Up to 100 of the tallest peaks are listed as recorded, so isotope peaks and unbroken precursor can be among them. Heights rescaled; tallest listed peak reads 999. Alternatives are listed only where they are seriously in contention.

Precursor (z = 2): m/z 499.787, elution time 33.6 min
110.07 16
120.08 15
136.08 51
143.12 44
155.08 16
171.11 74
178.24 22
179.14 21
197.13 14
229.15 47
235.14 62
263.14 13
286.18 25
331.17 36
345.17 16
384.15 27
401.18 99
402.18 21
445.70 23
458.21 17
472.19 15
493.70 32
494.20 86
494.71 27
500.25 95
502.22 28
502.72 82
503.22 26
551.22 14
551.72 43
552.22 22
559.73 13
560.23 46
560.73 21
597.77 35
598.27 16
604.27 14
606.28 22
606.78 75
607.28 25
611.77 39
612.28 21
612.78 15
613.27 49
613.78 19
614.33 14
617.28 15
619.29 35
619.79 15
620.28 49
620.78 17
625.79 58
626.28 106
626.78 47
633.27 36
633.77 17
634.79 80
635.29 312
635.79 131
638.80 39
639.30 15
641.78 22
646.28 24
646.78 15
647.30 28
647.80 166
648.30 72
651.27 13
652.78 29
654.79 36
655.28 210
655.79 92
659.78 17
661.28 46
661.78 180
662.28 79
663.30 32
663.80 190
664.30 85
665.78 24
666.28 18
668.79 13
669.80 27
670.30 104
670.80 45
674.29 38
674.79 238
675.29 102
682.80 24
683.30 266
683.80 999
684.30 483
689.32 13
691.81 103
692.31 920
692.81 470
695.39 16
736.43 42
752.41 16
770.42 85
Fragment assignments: 770.42 (b7+), 235.14 (a2+), 136.08 (immonium Y), 229.15 (y2+), 736.43 (y7+), 286.18 (y3+), 695.39 (b6-H2O+), 110.07 (immonium H), 752.41 (b7-H2O+), 614.33 (b5+), 263.14 (b2+)
Match: YVIHTVGPI
Est. probability: 65%
Measured neutral mass: 997.559 Da

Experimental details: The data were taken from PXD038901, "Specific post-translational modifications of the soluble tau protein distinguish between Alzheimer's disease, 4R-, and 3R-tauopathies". Source organism: Homo sapiens. Sample details: material: post mortem brain cortex. Proteolysis was carried out with trypsin. Instrument and fragmentation method: Orbitrap Fusion Lumos, HCD.